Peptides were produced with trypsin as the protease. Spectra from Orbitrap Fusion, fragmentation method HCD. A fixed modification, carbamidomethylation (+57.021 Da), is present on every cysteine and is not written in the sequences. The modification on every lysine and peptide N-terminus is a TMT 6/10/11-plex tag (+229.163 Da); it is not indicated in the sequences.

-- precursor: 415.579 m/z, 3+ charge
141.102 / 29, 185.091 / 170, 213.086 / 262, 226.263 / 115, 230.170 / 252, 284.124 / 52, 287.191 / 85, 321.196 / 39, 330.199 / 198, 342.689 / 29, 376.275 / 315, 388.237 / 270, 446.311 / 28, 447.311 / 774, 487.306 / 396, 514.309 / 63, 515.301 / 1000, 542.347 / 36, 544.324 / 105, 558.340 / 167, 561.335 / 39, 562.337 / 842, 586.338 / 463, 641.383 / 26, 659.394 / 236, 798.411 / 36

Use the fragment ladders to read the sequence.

The precursor has m/z 415.579 and charge 3+, which gives a neutral mass of 1243.715 Da.

The y ladder begins at 19.018 (water plus a proton) and is read from the C-terminus:
y1 376.275: +357.257 = K(+229.16)
y2 447.311: +71.036 = A
y3 562.337: +115.026 = D
y4 659.394: +97.057 = P
Final y -> MH+: 585.33 = a gap, not read here

b series, N-terminal end first, starting from the mass of a proton (1.007):
b1 287.191: +286.184 = G with the terminal +229.16
b3 515.301: +228.110 = a gap consistent with D + L/I, or E + V, or M + P
b4 586.338: +71.037 = A
b6 798.411: +212.073 = a gap consistent with D + P
The whole peptide (MH+ - H2O) lies 428.30 above the last b ion, matching a gap consistent with A + K(+229.16)

So far the sequence reads G{228.110}APDAK, with masses in place of the unread parts.

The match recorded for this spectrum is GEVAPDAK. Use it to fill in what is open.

EV weighs 228.111, for the gap of 228.110.
Total: 1243.718 Da calculated, 1243.715 Da from the precursor.

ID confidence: near certain, 99%
Explained peaks: 185.09: internal PD-CO, 213.09: internal PD, 230.17: intact tag, 284.12: internal APD, 287.19: b1, 321.20: y4-H2O(2+), 330.20: y4(2+), 376.28: y1, 388.24: a2, 447.31: y2, 487.31: a3, 515.30: b3, 544.32: y3-H2O, 558.34: a4, 562.34: y3, 586.34: b4, 641.38: y4-H2O, 659.39: y4, 798.41: b6